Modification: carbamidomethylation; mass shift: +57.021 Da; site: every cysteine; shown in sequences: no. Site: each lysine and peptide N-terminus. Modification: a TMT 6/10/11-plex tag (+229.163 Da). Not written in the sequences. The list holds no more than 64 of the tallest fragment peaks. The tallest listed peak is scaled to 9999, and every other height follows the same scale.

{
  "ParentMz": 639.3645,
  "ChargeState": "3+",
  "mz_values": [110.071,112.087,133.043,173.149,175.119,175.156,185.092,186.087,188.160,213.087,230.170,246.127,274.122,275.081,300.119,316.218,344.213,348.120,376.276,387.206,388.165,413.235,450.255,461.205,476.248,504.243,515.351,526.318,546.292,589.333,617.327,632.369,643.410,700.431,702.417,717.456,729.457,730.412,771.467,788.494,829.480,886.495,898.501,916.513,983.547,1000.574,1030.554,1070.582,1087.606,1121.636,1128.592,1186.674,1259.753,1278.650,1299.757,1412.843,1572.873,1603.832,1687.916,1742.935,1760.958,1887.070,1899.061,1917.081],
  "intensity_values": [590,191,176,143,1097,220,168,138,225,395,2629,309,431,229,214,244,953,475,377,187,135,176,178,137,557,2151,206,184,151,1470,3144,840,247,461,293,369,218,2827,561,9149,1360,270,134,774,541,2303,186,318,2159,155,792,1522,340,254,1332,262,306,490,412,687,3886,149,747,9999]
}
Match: NCIIVSPDAGGAKR (confidence 0.99)
Modifications: only the fixed ones | Monoisotopic mass: 1915.0715 Da | Precursor mass error: +0.1 ppm | Bonds covered: 9 of 13 | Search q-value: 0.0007 | Observed mass: 1915.072 Da
Annotation: 112.087 imm(R-NH3), 133.043 imm(C(cam)), 175.119 y(1), 185.092 int(SP), 186.087 int(AGG), 213.087 int(PD), 230.170 cleaved tag, 246.127 int(CI-CO), 274.122 int(CI), 300.119 int(SPD), 316.218 a(1), 344.213 b(1), 387.206 int(CII), 476.248 a(2), 504.243 b(2), 515.351 y(2)-NH3, 589.333 a(3), 617.327 b(3), 643.410 y(4)-NH3, 700.431 y(5)-NH3, 702.417 a(4), 717.456 y(5), 730.412 b(4), 771.467 y(6)-NH3, 788.494 y(6), 829.480 b(5), 886.495 y(7)-NH3, 898.501 b(6)-H2O, 916.513 b(6), 983.547 y(8)-NH3, 1000.574 y(8), 1070.582 y(9)-NH3, 1087.606 y(9), 1128.592 b(8), 1186.674 y(10), 1299.757 y(11), 1412.843 y(12), 1572.873 y(13)

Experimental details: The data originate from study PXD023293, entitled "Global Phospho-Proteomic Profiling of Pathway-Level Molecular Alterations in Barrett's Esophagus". Material from Homo sapiens was analysed. Conditions of this sample: material: esophageal biopsy; multiplexed: Barrett's esophagus, paired adjacent normal and non-Barrett's control biopsies. Proteins were cut into peptides with trypsin. Recorded on Q Exactive HF-X. Fragments with a clear isotope pattern were recalculated as singly charged ions.